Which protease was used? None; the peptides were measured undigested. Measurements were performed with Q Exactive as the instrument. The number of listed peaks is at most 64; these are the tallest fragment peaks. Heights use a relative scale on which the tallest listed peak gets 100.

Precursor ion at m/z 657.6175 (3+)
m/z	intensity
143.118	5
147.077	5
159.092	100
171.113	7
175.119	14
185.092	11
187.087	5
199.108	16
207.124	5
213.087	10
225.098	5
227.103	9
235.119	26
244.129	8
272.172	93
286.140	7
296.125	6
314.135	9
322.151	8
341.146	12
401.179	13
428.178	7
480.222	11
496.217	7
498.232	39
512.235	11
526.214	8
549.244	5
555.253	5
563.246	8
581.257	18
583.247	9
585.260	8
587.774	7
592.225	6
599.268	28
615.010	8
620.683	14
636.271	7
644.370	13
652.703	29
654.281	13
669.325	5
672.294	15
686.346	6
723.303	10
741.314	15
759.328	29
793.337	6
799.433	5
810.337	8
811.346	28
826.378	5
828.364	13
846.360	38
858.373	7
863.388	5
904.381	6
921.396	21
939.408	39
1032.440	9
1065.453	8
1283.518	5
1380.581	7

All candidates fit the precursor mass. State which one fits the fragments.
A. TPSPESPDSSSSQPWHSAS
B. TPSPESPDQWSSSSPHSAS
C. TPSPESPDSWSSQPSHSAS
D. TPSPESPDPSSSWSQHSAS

Which one? B, TPSPESPDQWSSSSPHSAS.

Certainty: 99%
Assigned peaks:
m/z 401.18: y4
m/z 498.23: y5
m/z 585.26: y6
m/z 672.29: y7
m/z 759.33: y8
m/z 846.36: y9
m/z 1032.44: y10
m/z 199.11: b2
m/z 286.14: b3
m/z 512.24: b5
m/z 599.27: b6
m/z 811.35: b8
m/z 939.41: b9
m/z 480.22: y5-H2O
m/z 654.28: y7-H2O
m/z 741.31: y8-H2O
m/z 581.26: b6-H2O
m/z 793.34: b8-H2O
m/z 921.40: b9-H2O
m/z 171.11: a2
m/z 185.09: internal-PS
m/z 207.12: internal-PH-CO
m/z 213.09: internal-PD
m/z 225.10: internal-HS
m/z 227.10: internal-PE
m/z 235.12: internal-PH
m/z 296.13: internal-SPE-H2O
m/z 314.14: internal-SPE
m/z 322.15: internal-SPH
m/z 341.15: internal-PDQ
m/z 428.18: internal-SPDQ
m/z 526.21: internal-PESPD
m/z 159.09: W immonium